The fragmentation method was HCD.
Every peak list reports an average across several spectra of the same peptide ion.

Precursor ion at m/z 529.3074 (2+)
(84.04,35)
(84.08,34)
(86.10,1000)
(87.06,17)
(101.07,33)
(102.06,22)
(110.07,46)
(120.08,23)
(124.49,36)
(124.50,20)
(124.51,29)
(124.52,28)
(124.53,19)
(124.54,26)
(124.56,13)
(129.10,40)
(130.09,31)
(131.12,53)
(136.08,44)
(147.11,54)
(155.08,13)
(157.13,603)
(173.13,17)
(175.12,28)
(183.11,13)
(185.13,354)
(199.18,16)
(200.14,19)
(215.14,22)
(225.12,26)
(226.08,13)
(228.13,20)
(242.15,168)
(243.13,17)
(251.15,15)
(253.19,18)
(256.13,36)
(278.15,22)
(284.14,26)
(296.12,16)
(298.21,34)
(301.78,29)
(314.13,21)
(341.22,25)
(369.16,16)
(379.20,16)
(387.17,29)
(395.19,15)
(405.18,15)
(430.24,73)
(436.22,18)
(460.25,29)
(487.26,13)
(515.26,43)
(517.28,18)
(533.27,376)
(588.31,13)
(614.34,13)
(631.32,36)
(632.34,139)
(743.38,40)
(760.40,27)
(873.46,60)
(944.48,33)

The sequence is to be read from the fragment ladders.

Precursor: m/z 529.3074; charge: 2+; neutral mass: 1056.600 Da.

The y series is read from the C-terminus and starts from water plus a proton (19.018):
y1 147.11: +128.09 = K
y2 278.15: +131.04 = M
y3 379.20: +101.05 = T
y4 436.22: +57.02 = G
y5 533.27: +97.05 = P
y6 632.34: +99.07 = V
y7 760.40: +128.06 = Q
Intact peptide (MH+) less the final y ion: 297.21 = a stretch of undetermined residues

We read the b series from the N-terminus, starting from a proton (1.007):
b2 185.13: +184.12 = perhaps A + L/I (order unknown)
b3 298.21: +113.08 = L/I

These singly charged ions give only part of the sequence: [184.12 Da]LQVPGTMK. L is written for L/I.

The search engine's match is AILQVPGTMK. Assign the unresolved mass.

184.12 Da is AI, whose residues add up to 184.121.
The peptide's calculated mass is 1056.600 Da.

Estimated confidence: confident, 99%
Peak assignments:
m/z 84.04: immonium Q-NH3
m/z 84.08: immonium K-NH3
m/z 86.10: immonium L/I
m/z 101.07: immonium Q
m/z 129.10: y1-H2O
m/z 130.09: y1-NH3
m/z 147.11: y1
m/z 155.08: internal-PG
m/z 157.13: a2
m/z 185.13: b2
m/z 200.14: internal-QV-CO
m/z 228.13: internal-QV
m/z 242.15: internal-LQ
m/z 256.13: internal-PGT
m/z 278.15: y2
m/z 298.21: b3
m/z 341.22: internal-LQV
m/z 379.20: y3
m/z 387.17: internal-PGTM
m/z 436.22: y4
m/z 515.26: y5-H2O
m/z 533.27: y5
m/z 614.34: y6-H2O
m/z 632.34: y6
m/z 743.38: y7-NH3
m/z 760.40: y7